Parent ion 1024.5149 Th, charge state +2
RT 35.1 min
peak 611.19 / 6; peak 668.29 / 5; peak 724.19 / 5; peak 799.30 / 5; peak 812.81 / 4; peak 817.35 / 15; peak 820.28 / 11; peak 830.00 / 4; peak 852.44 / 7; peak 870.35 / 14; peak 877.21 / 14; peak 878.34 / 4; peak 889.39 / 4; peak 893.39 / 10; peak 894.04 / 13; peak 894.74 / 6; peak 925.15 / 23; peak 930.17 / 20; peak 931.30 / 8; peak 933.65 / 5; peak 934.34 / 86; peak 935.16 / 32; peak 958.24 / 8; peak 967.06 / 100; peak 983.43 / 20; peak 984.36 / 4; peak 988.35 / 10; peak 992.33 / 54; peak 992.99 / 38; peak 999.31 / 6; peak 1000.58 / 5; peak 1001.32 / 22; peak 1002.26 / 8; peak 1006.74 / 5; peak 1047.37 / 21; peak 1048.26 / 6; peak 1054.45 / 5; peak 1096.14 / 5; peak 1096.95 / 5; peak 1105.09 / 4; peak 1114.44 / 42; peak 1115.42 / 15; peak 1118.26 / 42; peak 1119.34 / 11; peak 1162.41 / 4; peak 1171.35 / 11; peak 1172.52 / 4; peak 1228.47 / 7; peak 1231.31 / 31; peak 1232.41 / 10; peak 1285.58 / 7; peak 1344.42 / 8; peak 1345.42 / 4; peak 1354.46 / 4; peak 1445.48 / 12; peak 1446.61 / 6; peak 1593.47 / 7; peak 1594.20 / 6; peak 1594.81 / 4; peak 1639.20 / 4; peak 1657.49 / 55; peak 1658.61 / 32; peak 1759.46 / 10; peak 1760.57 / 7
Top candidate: DFKPDTIIAIGGGS(fo)PM(ox)DAAK
Confidence: 80%
Observed mass: 2047.015 Da
Fragment matches:
b(7)-18 799.30
b(7) 817.35
y(8) 820.28
y(9) 877.21
y(9) iso1 878.34
y(18)^2 893.39
b(8) 930.17
b(8) iso1 931.30
y(10) 934.34
y(10) iso1 935.16
y(19)^2 967.06
b(9)-18 983.43
b(9) 1001.32
b(9) iso1 1002.26
y(11) 1047.37
y(11) iso1 1048.26
b(10) 1114.44
b(10) iso1 1115.42
y(12) 1118.26
y(12) iso1 1119.34
b(11) 1171.35
b(11) iso1 1172.52
b(12) 1228.47
y(13) 1231.31
y(13) iso1 1232.41
b(13) 1285.58
y(14) 1344.42
y(14) iso1 1345.42
y(15) 1445.48
y(15) iso1 1446.61
y(17) 1657.49
y(17) iso1 1658.61
b(17) 1759.46
b(17) iso1 1760.57

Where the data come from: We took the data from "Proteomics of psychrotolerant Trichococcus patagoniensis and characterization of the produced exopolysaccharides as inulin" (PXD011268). Material from Trichococcus patagoniensis was analysed. Experimental condition: strain: DSM 18806T; material: cells; treatment: growth at 30 °C; extract: French press lysate, in-gel tryptic digest; fraction: gel slice a. The peptides come from proteins digested with trypsin. Instrument and fragmentation method: LTQ Orbitrap, CID. Fragment masses are of low resolution, good to about 0.5 m/z.